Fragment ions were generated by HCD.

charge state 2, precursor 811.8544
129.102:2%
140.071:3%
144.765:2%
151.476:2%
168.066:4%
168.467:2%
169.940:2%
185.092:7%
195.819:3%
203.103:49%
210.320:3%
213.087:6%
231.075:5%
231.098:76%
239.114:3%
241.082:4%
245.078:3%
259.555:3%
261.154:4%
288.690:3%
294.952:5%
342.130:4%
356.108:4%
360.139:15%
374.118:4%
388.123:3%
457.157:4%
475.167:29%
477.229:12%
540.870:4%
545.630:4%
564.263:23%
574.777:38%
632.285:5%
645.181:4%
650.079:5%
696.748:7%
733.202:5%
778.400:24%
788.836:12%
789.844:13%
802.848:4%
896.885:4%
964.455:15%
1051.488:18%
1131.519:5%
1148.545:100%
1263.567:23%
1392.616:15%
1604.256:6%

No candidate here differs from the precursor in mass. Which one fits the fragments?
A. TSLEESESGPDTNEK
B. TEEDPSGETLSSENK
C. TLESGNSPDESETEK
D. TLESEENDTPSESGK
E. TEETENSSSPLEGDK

B

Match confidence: confident
Fragment ions: 261.154 -> y2, 477.229 -> y4, 564.263 -> y5, 778.400 -> y7, 964.455 -> y9, 1051.488 -> y10, 1148.545 -> y11, 574.777 -> y11^2, 1263.567 -> y12, 632.285 -> y12^2, 1392.616 -> y13, 231.098 -> b2, 360.139 -> b3, 475.167 -> b4, 129.102 -> y1-H2O, 1131.519 -> y11-NH3, 213.087 -> b2-H2O, 342.130 -> b3-H2O, 457.157 -> b4-H2O, 203.103 -> a2, 802.848 -> precursor-H2O^2, 185.092 -> internal PS, 245.078 -> internal ED, 356.108 -> internal EED-H2O, 374.118 -> internal EED